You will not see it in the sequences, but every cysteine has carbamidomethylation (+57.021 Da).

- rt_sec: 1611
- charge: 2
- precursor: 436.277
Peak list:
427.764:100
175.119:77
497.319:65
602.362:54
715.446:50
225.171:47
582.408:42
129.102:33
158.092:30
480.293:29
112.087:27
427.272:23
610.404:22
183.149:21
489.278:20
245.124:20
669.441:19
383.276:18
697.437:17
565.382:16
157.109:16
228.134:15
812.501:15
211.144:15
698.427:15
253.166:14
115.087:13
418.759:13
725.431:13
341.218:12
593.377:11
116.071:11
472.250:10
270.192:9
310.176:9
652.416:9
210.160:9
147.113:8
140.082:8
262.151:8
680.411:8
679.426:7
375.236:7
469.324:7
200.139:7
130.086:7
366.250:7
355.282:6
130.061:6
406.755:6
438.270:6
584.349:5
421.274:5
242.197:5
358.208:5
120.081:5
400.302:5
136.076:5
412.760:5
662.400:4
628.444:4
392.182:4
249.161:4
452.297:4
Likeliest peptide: RLLNLSR, confident
Modifications: none
Theoretical neutral mass: 870.5399 Da
Matched intensity: 71%
Observed mass: 870.539 Da
Fragment ions: 112.087 -> imm(R-NH3), 157.109 -> y1-H2O, 158.092 -> y1-NH3, 175.119 -> y1, 200.139 -> int(LN-CO), 228.134 -> int(LN), 242.197 -> a2, 245.124 -> y2-NH3, 249.161 -> b4^2, 253.166 -> b2-NH3, 262.151 -> y2, 270.192 -> b2, 341.218 -> int(LLN), 355.282 -> a3, 358.208 -> y3-NH3, 366.250 -> b3-NH3, 375.236 -> y3, 383.276 -> b3, 427.272 -> parent-H2O^2, 427.764 -> parent-NH3^2, 469.324 -> a4, 472.250 -> y4-NH3, 480.293 -> b4-NH3, 489.278 -> y4, 497.319 -> b4, 582.408 -> a5, 584.349 -> y5-H2O, 593.377 -> b5-NH3, 602.362 -> y5, 610.404 -> b5, 669.441 -> a6, 679.426 -> b6-H2O, 680.411 -> b6-NH3, 697.437 -> b6, 715.446 -> y6

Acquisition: Experimental condition: run type: standard. These are HCD spectra. Material: synthetic peptides.